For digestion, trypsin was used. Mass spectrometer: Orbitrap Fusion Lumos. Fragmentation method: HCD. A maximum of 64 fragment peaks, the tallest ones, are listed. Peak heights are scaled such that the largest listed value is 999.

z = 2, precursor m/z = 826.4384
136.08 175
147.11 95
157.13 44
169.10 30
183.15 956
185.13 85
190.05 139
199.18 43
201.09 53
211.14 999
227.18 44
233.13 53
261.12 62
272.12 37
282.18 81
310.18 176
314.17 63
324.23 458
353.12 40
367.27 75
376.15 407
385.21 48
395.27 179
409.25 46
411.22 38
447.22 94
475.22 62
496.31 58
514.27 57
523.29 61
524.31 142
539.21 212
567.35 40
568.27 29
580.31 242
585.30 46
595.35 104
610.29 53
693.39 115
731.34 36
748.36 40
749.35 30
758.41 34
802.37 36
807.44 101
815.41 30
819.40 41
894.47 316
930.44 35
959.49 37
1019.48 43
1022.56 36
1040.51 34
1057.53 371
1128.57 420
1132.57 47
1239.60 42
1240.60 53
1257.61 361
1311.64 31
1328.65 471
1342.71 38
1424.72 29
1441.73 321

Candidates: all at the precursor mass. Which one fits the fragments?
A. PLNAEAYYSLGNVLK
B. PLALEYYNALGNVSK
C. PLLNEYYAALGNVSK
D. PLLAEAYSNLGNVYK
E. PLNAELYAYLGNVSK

Choice D, PLLAEAYSNLGNVYK. Matched b and y fragment ions: 3 for A, 8 for B, 5 for C, 21 for D and 3 for E.

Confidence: confident, 99%
Peak labels:
  136.08 imm Y
  147.11 y1
  157.13 int LA-28
  183.15 a2
  185.13 int LA
  199.18 int LL-28
  201.09 int AE
  211.14 b2
  227.18 int LL
  272.12 int AEA
  310.18 y2
  314.17 int LAE
  324.23 b3
  367.27 a4
  385.21 int LAEA
  395.27 b4
  409.25 y3
  496.31 a5
  523.29 y4
  524.31 b5
  567.35 a6
  580.31 y5
  595.35 b6
  693.39 y6
  758.41 b7
  807.44 y7
  894.47 y8
  959.49 b9
  1040.51 y9-17
  1057.53 y9
  1128.57 y10
  1239.60 y11-18
  1240.60 y11-18 iso1
  1257.61 y11
  1328.65 y12
  1342.71 b13
  1424.72 y13-17
  1441.73 y13